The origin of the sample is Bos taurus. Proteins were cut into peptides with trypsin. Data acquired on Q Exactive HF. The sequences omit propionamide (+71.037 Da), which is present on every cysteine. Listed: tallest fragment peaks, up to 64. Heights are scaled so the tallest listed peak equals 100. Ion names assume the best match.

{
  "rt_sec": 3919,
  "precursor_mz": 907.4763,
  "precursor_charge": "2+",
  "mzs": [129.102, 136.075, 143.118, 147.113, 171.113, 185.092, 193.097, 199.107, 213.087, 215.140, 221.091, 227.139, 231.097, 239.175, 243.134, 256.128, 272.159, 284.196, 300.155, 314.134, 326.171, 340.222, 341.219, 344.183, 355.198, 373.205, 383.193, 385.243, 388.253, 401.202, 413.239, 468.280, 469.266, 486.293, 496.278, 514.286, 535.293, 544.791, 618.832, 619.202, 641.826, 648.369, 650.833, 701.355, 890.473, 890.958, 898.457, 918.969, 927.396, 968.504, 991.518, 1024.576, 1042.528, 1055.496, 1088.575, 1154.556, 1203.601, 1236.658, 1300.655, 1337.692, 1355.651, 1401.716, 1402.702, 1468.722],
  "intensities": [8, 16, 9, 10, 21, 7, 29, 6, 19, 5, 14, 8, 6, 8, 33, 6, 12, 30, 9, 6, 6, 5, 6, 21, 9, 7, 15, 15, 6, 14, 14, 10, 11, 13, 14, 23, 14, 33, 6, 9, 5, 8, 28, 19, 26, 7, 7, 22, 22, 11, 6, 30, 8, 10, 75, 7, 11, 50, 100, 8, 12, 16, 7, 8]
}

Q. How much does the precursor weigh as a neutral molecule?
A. 1812.938 Da, obtained as 2 × (m/z − 1.00728).

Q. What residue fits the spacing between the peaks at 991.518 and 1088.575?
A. That is a gap of 97.057, so it matches proline (P) (residue mass 97.053).

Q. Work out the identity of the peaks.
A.
  1300.655 y12
  1088.575 y10
  1236.658 y12-CH4SO
  243.134 LE internal
  544.791 y10^2+
  284.196 b3
  1024.576 y10-CH4SO
  650.833 y12^2+
  890.473 y8
  514.286 b5
  171.113 b2
  344.183 LET internal
  213.087 PD internal
  701.355 y13^2+
  385.243 a4
  496.278 b5-H2O
  413.239 b4
  535.293 y4
  486.293 a5
  1203.601 y11
  147.113 y1
  143.118 a2
  648.369 y5
  129.102 y1-H2O
  898.457 p-H2O^2+
  185.092 PD-CO internal
  256.128 PTG internal
  231.097 ET internal
  314.134 TPD internal
  326.171 LET-H2O internal
  388.253 y3
  199.107 TP internal
  618.832 y12-CH4SO^2+
  991.518 y9
  641.826 y12-H2O^2+
  215.140 LE-CO internal

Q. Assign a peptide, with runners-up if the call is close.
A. GLLETPDPTGNALM(+15.99)QLK
Probability correct: 0.99

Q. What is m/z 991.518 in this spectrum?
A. What appears at m/z 991.518 is y9, namely the last 9 residues (TGNALMQLK), charge 1+.

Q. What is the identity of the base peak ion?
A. Ion y12 is the peak at m/z 1300.655: the last 12 residues (PDPTGNALMQLK), charge 1+.

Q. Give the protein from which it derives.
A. Hydroxyproline dehydrogenase (PRODH2, A6QQ74), residues 144 to 160.

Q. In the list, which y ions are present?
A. y1, y3, y4, y5, y8, y9, y10, y11, y12 and y13.